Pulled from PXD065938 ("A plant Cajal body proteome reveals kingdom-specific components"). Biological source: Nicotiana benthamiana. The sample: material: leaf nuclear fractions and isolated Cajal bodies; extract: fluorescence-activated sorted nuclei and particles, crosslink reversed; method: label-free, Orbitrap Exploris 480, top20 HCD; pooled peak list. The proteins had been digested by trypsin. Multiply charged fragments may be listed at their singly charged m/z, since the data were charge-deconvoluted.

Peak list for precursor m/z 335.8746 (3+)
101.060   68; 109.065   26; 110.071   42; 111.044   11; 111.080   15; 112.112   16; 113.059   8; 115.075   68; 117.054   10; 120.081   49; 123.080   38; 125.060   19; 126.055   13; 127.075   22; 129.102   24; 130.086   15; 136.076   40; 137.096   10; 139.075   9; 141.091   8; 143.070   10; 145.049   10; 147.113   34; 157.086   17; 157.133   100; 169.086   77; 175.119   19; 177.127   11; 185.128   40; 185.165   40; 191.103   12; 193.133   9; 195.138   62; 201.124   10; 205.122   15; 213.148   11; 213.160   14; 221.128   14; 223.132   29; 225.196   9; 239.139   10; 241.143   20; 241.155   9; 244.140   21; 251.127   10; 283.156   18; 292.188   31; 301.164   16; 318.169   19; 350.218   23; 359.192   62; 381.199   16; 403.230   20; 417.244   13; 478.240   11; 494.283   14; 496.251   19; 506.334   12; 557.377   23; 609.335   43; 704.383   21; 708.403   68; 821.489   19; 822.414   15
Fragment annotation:
157.133  a2+
708.403  y6+
359.192  y3+
609.335  y5+
110.071  immonium H
185.128  b2+
147.113  y1+
129.102  y1-H2O+
350.218  int. VLH
821.489  y7+
496.251  y4+
130.086  y1-NH3+
478.240  y4-H2O+
First choice: LALVLHPDK, near certain, 99%
Calculated monoisotopic mass: 1004.6019 Da
Precursor error: +0.1 ppm
Matched intensity: 31%
Precursor neutral mass: 1004.602 Da
Residues whose order the peaks leave open: L1-A2, P7-D8